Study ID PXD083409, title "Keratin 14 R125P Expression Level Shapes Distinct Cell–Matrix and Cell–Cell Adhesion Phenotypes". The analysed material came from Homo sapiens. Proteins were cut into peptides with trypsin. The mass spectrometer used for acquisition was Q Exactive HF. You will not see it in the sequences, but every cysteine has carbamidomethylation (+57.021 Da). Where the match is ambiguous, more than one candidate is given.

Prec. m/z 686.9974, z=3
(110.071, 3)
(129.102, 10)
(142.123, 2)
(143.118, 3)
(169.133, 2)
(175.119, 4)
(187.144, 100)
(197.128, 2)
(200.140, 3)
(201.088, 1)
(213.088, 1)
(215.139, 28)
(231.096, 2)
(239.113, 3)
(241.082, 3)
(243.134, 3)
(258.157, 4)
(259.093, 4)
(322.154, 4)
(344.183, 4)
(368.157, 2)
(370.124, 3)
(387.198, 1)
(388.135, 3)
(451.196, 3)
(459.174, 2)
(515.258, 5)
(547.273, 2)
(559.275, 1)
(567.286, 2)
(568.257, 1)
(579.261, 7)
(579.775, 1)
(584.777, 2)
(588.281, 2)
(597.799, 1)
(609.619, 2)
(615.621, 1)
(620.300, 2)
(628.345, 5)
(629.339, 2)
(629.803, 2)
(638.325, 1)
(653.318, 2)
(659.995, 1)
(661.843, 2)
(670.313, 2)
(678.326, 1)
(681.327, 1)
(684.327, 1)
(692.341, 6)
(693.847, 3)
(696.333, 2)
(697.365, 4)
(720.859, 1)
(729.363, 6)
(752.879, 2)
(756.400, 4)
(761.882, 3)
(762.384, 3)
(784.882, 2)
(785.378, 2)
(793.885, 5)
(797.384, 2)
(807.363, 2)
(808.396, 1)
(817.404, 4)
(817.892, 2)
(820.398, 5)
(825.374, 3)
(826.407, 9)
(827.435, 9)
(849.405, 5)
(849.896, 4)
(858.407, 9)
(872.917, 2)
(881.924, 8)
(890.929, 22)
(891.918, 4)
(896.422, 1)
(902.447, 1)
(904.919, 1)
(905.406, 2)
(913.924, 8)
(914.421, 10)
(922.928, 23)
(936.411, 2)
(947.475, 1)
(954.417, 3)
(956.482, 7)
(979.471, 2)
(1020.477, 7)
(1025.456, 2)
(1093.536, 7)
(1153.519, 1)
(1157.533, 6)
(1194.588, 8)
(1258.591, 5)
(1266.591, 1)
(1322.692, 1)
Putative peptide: TLEEEAKTHEAQIQEM[+15.9949]R
Conf.: 99%
Mods: oxidation on M16 | Chemical formula: C84H139N25O33S | Precursor error: +0.8 ppm | Backbone bonds with an ion: 16 of 16 | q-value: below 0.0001 | Protein match: Myosin-9 (MYH9, P35579) | Position in protein: 1175-1191 | Organism: Homo sapiens | Neutral mass: 2057.970 Da | Order taken from the database: none
Explained peaks:
110.071  H immonium
175.119  y1
187.144  a2
197.128  b2-H2O
200.140  AK internal
201.088  EA internal
215.139  b2
231.096  EE-CO internal
239.113  TH internal
241.082  EE-H2O internal
243.134  LE internal
258.157  y2-CH4SO
259.093  EE internal
322.154  y2
344.183  b3
368.157  THE internal
370.124  EEE-H2O internal
387.198  y3-CH4SO
388.135  EEE internal
451.196  y3
459.174  EEEA internal
515.258  y4-CH4SO
579.261  y4
584.777  b10++
597.799  y10-CH4SO++
615.621  y15+++
620.300  b11++
628.345  y5-CH4SO
629.803  y10++
653.318  y16+++
661.843  y11-CH4SO++
681.327  precursor-NH3+++
684.327  b12++
692.341  y5
693.847  y11++
697.365  y12-CH4SO++
720.859  y12-NH3++
729.363  y12++
756.400  y6-CH4SO
761.882  y13-CH4SO++
762.384  y13-CH4SO++ isotope
784.882  y13-H2O++
785.378  y13-NH3++
793.885  y13++
820.398  y6
826.407  y14-CH4SO++
827.435  y7-CH4SO
849.405  y14-H2O++
849.896  y14-NH3++
858.407  y14++
890.929  y15-CH4SO++
902.447  b8
913.924  y15-H2O++
914.421  y15-NH3++
922.928  y15++
947.475  y16-CH4SO++
956.482  y8-CH4SO
979.471  y16++
1020.477  y8
1093.536  y9-CH4SO
1157.533  y9
1194.588  y10-CH4SO
1258.591  y10
1322.692  y11-CH4SO